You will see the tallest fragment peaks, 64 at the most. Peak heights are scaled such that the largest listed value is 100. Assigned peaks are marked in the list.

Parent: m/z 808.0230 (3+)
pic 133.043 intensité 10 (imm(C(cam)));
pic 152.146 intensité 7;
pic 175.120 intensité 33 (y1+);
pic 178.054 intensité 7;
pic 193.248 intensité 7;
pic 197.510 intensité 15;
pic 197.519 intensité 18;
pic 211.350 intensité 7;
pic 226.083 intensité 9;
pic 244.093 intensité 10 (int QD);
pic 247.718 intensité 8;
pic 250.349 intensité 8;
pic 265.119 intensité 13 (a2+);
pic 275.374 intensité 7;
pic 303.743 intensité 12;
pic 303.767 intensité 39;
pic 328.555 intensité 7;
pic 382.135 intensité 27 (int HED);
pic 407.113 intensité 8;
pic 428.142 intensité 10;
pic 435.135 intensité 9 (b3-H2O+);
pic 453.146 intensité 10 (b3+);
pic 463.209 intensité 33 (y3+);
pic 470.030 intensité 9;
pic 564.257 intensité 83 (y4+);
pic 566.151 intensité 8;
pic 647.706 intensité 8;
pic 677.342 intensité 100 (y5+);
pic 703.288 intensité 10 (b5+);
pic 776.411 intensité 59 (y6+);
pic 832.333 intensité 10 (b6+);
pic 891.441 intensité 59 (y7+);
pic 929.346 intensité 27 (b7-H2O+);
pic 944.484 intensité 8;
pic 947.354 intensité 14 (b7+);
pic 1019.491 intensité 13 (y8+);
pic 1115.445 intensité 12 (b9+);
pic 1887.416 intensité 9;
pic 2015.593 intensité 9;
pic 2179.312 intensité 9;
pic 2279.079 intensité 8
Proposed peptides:
1. EYC[+57.0215]IHEDPASSNQDVLTC[+57.0215]QR (almost certain)
Mods: carbamidomethylation on C3 and carbamidomethylation on C18; Molecular formula: C98H152N30O38S2; Monoisotopic mass: 2421.0325 Da; Error: +6.0 ppm; Bonds covered: 12 of 19; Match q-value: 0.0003; Order not shown by the fragments: E1-C3, I4-H5, P8-A9, S10-N12, C18-Q19

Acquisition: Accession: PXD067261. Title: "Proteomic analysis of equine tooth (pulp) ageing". Biological source: Equus caballus. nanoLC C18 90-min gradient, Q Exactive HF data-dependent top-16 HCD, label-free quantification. The sample: material: dental pulp of cheek tooth; extract: guanidine hydrochloride extract. The peptides come from proteins digested with trypsin. For these measurements the instrument was Q Exactive HF.